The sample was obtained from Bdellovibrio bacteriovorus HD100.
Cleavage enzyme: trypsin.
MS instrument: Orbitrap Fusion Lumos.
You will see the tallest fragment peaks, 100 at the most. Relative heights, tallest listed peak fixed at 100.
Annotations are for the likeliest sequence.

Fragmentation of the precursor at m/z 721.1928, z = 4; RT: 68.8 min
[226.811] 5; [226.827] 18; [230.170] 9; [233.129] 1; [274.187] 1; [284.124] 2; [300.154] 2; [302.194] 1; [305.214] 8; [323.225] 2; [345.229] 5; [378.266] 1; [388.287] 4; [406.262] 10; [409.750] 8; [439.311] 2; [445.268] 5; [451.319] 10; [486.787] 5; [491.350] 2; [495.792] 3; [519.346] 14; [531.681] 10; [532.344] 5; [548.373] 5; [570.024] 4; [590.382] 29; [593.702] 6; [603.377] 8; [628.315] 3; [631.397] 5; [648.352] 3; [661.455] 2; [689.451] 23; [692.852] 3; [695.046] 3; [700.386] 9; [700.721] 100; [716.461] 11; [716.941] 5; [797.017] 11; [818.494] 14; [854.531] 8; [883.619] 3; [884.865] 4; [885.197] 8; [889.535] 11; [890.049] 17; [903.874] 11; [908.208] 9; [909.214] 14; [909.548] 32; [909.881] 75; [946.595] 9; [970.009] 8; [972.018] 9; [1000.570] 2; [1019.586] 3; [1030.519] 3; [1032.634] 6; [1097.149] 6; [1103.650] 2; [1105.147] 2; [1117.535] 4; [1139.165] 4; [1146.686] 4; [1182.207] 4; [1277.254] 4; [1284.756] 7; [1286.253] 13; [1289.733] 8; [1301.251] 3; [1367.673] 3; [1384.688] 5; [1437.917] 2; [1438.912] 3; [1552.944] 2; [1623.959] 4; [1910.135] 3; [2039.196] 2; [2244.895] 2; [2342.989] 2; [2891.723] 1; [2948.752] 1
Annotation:
300.154: AVE internal
305.214: tag ion
378.266: a1
406.262: b1
439.311: y3+++
451.319: y1
491.350: a2
519.346: b2
531.681: y5+++
570.024: y6+++
590.382: b3
593.702: y7+++
631.397: y8+++
661.455: a4
689.451: b4
716.941: parent-NH3++++
797.017: y5++
818.494: b5
854.531: y6++
883.619: y2
889.535: b6
890.049: y7++
946.595: y8++
1032.634: y10++
1097.149: y11++
1146.686: y12++
1182.207: y13++
1289.733: b10
Top hit: [TMTpro]-TIAVEATLADYNK[TMTpro]K[TMTpro]K[TMTpro] [confident]
Modified residues: a TMTpro tag on the N-terminus, a TMTpro tag on K13, a TMTpro tag on K14 and a TMTpro tag on K15 | Calculated monoisotopic mass: 2880.7431 Da | Precursor error: -0.3 ppm | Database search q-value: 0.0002 | From protein: Molybdopterin oxidoreductase, iron-sulfur binding subunit (hmoA, Q6MML9) | Residues: 748-762